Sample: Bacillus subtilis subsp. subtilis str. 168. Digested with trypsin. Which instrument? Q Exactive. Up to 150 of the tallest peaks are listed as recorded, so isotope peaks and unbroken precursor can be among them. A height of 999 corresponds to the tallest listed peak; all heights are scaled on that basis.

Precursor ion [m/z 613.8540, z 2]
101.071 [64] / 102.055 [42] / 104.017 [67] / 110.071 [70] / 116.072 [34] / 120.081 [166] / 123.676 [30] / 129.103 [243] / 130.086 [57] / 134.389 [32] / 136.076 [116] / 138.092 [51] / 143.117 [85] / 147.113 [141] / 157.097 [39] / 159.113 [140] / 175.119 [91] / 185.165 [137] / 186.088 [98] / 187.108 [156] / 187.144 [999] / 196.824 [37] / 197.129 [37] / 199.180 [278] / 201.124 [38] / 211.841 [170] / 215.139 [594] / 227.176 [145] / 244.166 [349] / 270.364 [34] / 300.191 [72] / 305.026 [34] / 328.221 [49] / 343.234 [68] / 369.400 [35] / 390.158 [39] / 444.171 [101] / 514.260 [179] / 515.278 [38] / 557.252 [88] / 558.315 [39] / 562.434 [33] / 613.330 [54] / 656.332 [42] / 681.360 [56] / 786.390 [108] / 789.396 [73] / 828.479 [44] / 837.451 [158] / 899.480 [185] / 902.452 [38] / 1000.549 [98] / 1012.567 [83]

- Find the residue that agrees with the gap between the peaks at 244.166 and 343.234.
  The distance between the peaks is 99.068, which fits the residue mass of valine (V), 99.068.

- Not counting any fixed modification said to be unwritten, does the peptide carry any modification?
  No.

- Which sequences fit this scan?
  TLILDQAEVPK - 0.99

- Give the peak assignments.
  imm Q (101.071), imm E (102.055), y1-H2O (129.103), y1-NH3 (130.086), y1 (147.113), a2 (187.144), b2-H2O (197.129), internal LI-CO (199.180), b2 (215.139), internal LI (227.176), y2 (244.166), b3 (328.221), y3 (343.234), internal DQAE (444.171), y7 (786.390), y8 (899.480), y9 (1012.567)